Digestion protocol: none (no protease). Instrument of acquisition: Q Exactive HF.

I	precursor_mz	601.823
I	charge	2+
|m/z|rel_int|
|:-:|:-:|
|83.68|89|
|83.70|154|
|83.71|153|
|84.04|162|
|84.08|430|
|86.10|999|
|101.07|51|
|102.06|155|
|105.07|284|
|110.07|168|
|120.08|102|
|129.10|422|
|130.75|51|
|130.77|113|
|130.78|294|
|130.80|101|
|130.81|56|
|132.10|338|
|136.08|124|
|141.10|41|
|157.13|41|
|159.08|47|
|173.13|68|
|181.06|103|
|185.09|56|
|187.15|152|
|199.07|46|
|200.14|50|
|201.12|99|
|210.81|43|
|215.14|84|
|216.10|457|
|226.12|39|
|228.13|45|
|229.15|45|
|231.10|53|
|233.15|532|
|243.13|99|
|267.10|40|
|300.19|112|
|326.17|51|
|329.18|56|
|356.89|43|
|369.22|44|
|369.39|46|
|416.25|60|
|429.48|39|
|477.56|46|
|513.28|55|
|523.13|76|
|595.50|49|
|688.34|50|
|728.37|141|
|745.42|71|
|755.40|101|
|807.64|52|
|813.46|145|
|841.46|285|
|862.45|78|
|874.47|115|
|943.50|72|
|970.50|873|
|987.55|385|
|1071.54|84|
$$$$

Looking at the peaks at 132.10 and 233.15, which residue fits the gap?
Gap of 101.05 observed, consistent with residue mass 101.05 for threonine (T).

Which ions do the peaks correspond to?
132.10 [y(1) +I], 233.15 [y(2) +T], 745.42 [y(6)], 874.47 [y(7) +E], 987.55 [y(8) +L], 216.10 [b(2) +SQ], 329.18 [b(3) +L], 728.37 [b(6) +ERN], 841.46 [b(7) +I], 970.50 [b(8) +E], 1071.54 [b(9) +T], 215.14 [y(2)-H2O], 199.07 [b(2)-NH3], 813.46 [a(7)], 200.14 [int. NI-CO], 228.13 [int. NI], 231.10 [int. ET], 243.13 [int. LE], 513.28 [int. LERN], 84.04 [imm E-H2O], 86.10 [imm L/I], 101.07 [imm Q], 102.06 [imm E]

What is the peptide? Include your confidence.
SQLERNIETI [confident, 99%]